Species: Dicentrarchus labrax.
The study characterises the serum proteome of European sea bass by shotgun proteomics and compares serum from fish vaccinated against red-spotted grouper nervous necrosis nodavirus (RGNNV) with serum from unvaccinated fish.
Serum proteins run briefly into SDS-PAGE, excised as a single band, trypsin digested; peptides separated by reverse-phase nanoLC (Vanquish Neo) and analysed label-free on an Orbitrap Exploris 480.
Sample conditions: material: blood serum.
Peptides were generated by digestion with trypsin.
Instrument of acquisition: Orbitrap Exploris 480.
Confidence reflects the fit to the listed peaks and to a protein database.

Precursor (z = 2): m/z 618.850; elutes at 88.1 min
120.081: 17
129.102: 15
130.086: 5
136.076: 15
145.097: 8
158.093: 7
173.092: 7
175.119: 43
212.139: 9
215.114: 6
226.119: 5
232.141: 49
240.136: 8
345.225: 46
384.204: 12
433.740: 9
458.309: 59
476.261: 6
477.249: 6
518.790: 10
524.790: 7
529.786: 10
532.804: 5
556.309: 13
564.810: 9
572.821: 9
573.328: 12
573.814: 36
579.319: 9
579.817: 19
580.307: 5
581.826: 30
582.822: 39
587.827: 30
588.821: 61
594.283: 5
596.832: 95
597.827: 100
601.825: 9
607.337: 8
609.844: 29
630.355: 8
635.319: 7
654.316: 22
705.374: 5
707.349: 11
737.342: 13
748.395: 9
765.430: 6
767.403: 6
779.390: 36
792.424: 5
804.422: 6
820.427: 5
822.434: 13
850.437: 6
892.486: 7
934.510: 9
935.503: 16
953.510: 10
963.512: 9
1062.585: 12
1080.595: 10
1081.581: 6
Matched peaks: -
First choice: no reliable match
Precursor neutral mass: 1235.685 Da